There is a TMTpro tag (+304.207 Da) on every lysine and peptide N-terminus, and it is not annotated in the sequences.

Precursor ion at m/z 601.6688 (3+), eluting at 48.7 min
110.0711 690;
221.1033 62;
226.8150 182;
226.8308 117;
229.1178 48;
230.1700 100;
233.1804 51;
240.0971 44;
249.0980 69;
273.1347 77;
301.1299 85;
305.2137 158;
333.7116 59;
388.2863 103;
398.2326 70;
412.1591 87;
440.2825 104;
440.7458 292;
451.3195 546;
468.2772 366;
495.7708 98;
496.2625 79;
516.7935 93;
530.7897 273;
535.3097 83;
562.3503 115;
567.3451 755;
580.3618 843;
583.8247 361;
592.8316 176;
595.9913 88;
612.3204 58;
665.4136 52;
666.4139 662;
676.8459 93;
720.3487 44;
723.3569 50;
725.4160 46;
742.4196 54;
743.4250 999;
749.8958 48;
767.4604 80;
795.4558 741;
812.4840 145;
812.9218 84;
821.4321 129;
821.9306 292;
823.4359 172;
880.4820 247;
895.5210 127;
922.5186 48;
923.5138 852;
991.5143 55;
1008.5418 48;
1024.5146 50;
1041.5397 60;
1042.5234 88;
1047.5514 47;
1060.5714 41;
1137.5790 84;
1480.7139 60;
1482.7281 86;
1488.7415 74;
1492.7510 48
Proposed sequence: YVVEQHYEK (99%)
PTMs: only the fixed ones | Molecular formula: C71[13C]14H129N15[15N]4O23 | Precursor mass error: -0.8 ppm | Explained intensity: 73% | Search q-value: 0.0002 | Protein match: Biopterin-dependent aromatic amino acid hydroxylase family profile domain-containing protein (Bd3537, Q6MHK4) | Location: 13-21 | Species: Bdellovibrio bacteriovorus | Neutral mass: 1801.985 Da
Peak labels: 110.07 (immonium H); 229.12 (internal-VE); 273.13 (internal-HY-CO); 301.13 (internal-HY); 305.21 (whole tag); 440.28 (a1); 440.75 (y4++); 451.32 (y1); 468.28 (b1); 495.77 (y5-H2O++); 496.26 (y5-NH3++); 530.79 (b6++); 562.35 (y2-H2O); 567.35 (b2); 580.36 (y2); 595.99 (precursor-NH3+++); 612.32 (b7++); 666.41 (b3); 676.85 (b8++); 725.42 (y3-H2O); 743.43 (y3); 767.46 (a4); 795.46 (b4); 880.48 (y4); 895.52 (a5); 923.51 (b5); 991.51 (y5-NH3); 1008.54 (y5); 1060.57 (b6); 1137.58 (y6)

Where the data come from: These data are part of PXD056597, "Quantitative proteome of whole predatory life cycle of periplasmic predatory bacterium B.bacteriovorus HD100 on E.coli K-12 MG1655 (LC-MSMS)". The sample was prepared from Bdellovibrio bacteriovorus HD100. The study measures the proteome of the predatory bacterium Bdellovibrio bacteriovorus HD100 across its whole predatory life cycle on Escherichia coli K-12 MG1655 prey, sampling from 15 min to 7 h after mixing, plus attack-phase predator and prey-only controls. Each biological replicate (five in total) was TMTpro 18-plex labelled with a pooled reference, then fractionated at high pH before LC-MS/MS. Recorded for this sample: strain: HD100 and K-12 MG1655; material: cell pellet; genotype: wild type; medium: Ca/HEPES buffer. Cleavage enzyme: trypsin. The peptides were measured on Orbitrap Fusion Lumos.